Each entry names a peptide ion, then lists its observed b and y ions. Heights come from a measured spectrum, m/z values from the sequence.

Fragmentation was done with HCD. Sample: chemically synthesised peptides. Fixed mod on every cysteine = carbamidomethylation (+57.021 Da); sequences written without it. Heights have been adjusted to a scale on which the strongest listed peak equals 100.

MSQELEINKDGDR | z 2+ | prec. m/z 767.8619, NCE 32
	175.119 / 38 "y1"
	219.080 / 9 "b2"
	290.146 / 2 "y2"
	347.167 / 70 "y3"
	409.212 / 4 "y7²⁺"
	462.194 / 24 "y4"
	473.733 / 3 "y8²⁺"
	476.181 / 36 "b4"
	530.275 / 11 "y9²⁺"
	589.265 / 9 "b5"
	590.289 / 22 "y5"
	594.796 / 11 "y10²⁺"
	658.826 / 21 "y11²⁺"
	702.342 / 55 "y12²⁺"
	704.332 / 72 "y6"
	718.308 / 12 "b6"
	817.416 / 76 "y7"
	831.392 / 3 "b7"
	946.459 / 100 "y8"
	1059.543 / 79 "y9"
	1188.585 / 62 "y10"
	1316.644 / 8 "y11"
	1360.605 / 5 "b12"
	1403.676 / 8 "y12"

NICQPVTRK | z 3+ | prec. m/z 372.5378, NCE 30
	147.113 / 21 "y1"
	228.134 / 8 "b2"
	300.695 / 17 "y5²⁺"
	303.214 / 3 "y2"
	404.262 / 36 "y3"
	444.740 / 12 "y7²⁺"
	503.330 / 15 "y4"
	600.383 / 100 "y5"
	728.441 / 4 "y6"

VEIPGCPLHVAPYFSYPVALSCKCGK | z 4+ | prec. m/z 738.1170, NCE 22
	147.113 / 1 "y1"
	204.134 / 1 "y2"
	229.118 / 100 "b2"
	342.202 / 31 "b3"
	439.255 / 1 "b4"
	560.286 / 5 "y10²⁺"
	587.308 / 1 "b11²⁺"
	592.953 / 1 "y15³⁺"
	616.632 / 1 "y16³⁺"
	641.818 / 1 "y11²⁺"
	656.307 / 1 "b6"
	695.341 / 1 "y18³⁺"
	717.366 / 1 "b13²⁺"
	733.036 / 3 "y19³⁺"
	765.387 / 1 "y20³⁺"
	818.730 / 1 "y21³⁺"
	834.416 / 1 "b15²⁺"
	837.738 / 3 "y22³⁺"
	852.407 / 1 "y7"
	870.089 / 97 "y23³⁺"
	888.926 / 5 "y15²⁺"
	907.783 / 15 "y24³⁺"
	923.444 / 1 "y8"
	924.445 / 2 "y16²⁺"
	950.797 / 3 "y25³⁺"
	1119.565 / 3 "y10"

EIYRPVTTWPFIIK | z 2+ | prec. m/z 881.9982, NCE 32
	147.113 / 40 "y1"
	243.134 / 3 "b2"
	260.197 / 53 "y2"
	373.281 / 18 "y3"
	562.298 / 13 "b4"
	573.801 / 16 "b9²⁺"
	617.402 / 34 "y5"
	622.327 / 22 "b10²⁺"
	695.861 / 6 "b11²⁺"
	752.403 / 4 "b12²⁺"
	758.420 / 8 "b6"
	803.481 / 4 "y6"
	817.477 / 3 "y13²⁺"
	859.467 / 6 "b7"
	960.515 / 41 "b8"
	1146.594 / 100 "b9"
	1201.698 / 9 "y10"
	1390.715 / 48 "b11"
	1503.799 / 31 "b12"
	1616.884 / 10 "b13"

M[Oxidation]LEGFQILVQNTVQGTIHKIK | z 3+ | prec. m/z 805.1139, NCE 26
	147.113 / 12 "y1"
	260.197 / 12 "y2"
	261.127 / 36 "b2"
	388.292 / 8 "y3"
	390.169 / 33 "b3"
	525.351 / 11 "y4"
	683.894 / 11 "y12²⁺"
	733.428 / 21 "y13²⁺"
	789.970 / 29 "y14²⁺"
	846.512 / 20 "y15²⁺"
	910.541 / 35 "y16²⁺"
	948.486 / 8 "b8"
	984.075 / 16 "y17²⁺"
	1012.586 / 100 "y18²⁺"
	1013.525 / 11 "b18²⁺"
	1023.631 / 11 "y9"
	1077.108 / 87 "y19²⁺"
	1133.650 / 9 "y20²⁺"
	1238.722 / 9 "y11"

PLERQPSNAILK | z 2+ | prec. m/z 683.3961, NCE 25
	147.113 / 45 "y1"
	211.144 / 5 "b2"
	260.197 / 78 "y2"
	340.187 / 6 "b3"
	373.281 / 15 "y3"
	444.318 / 6 "y4"
	461.741 / 9 "b8²⁺"
	496.288 / 7 "b4"
	497.259 / 100 "b9²⁺"
	513.806 / 21 "y9²⁺"
	553.801 / 87 "b10²⁺"
	578.328 / 5 "y10²⁺"
	610.343 / 43 "b11²⁺"
	624.346 / 9 "b5"
	634.870 / 9 "y11²⁺"
	742.446 / 15 "y7"
	808.431 / 4 "b7"
	870.504 / 5 "y8"
	922.474 / 6 "b8"
	993.511 / 36 "b9"
	1026.605 / 5 "y9"
	1106.595 / 83 "b10"
	1155.648 / 4 "y10"
	1219.679 / 46 "b11"

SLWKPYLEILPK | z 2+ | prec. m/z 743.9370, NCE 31
	147.113 / 9 "y1"
	201.123 / 12 "b2"
	244.166 / 100 "y2"
	357.250 / 14 "y3"
	387.203 / 15 "b3"
	388.211 / 2 "b6²⁺"
	444.753 / 1 "b7²⁺"
	470.334 / 6 "y4"
	486.792 / 4 "y8²⁺"
	509.274 / 3 "b8²⁺"
	515.298 / 2 "b4"
	550.839 / 14 "y9²⁺"
	565.816 / 1 "b9²⁺"
	599.376 / 3 "y5"
	612.350 / 2 "b5"
	643.879 / 6 "y10²⁺"
	700.421 / 1 "y11²⁺"
	712.460 / 3 "y6"
	775.414 / 1 "b6"
	875.524 / 4 "y7"
	888.498 / 4 "b7"
	972.576 / 99 "y8"
	1017.540 / 17 "b8"
	1100.671 / 15 "y9"
	1130.625 / 13 "b9"
	1243.708 / 15 "b10"
	1286.751 / 6 "y10"

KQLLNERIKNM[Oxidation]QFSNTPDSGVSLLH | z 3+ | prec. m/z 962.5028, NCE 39
	156.077 / 100 "y1"
	257.161 / 5 "b2"
	269.161 / 19 "y2"
	370.245 / 4 "b3"
	382.245 / 4 "y3"
	469.277 / 8 "y4"
	483.329 / 1 "b4"
	625.367 / 1 "y6"
	712.399 / 4 "y7"
	726.414 / 1 "b6"
	756.919 / 1 "b12²⁺"
	827.426 / 1 "y8"
	882.516 / 3 "b7"
	924.479 / 6 "y9"
	981.515 / 2 "b16²⁺"
	995.600 / 2 "b8"
	1123.695 / 3 "b9"
	1226.601 / 2 "y12"

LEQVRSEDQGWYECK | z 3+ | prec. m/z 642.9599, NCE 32
	147.113 / 23 "y1"
	243.134 / 39 "b2"
	307.143 / 71 "y2"
	371.193 / 10 "b3"
	436.186 / 21 "y3"
	479.235 / 5 "b8²⁺"
	599.249 / 56 "y4"
	626.362 / 5 "b5"
	729.309 / 18 "y11²⁺"
	778.844 / 29 "y12²⁺"
	785.329 / 20 "y5"
	842.350 / 39 "y6"
	842.873 / 100 "y13²⁺"
	907.394 / 69 "y14²⁺"
	957.464 / 37 "b8"
	970.409 / 14 "y7"
	1142.544 / 28 "b10"

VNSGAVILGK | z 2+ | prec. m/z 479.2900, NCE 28
	147.113 / 17 "y1"
	204.134 / 20 "y2"
	214.119 / 50 "b2"
	301.151 / 10 "b3"
	317.218 / 18 "y3"
	430.302 / 16 "y4"
	529.371 / 16 "y5"
	600.408 / 12 "y6"
	657.429 / 25 "y7"
	744.461 / 100 "y8"
	858.504 / 39 "y9"

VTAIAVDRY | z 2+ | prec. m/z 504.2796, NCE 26
	182.081 / 2 "y1"
	201.123 / 29 "b2"
	272.160 / 12 "b3"
	338.182 / 4 "y2"
	368.703 / 4 "y6²⁺"
	385.245 / 6 "b4"
	404.222 / 2 "y7²⁺"
	413.743 / 1 "b8²⁺"
	453.209 / 9 "y3"
	454.745 / 3 "y8²⁺"
	456.282 / 4 "b5"
	552.278 / 28 "y4"
	623.315 / 100 "y5"
	736.399 / 41 "y6"
	807.436 / 93 "y7"
	826.478 / 1 "b8"
	908.484 / 23 "y8"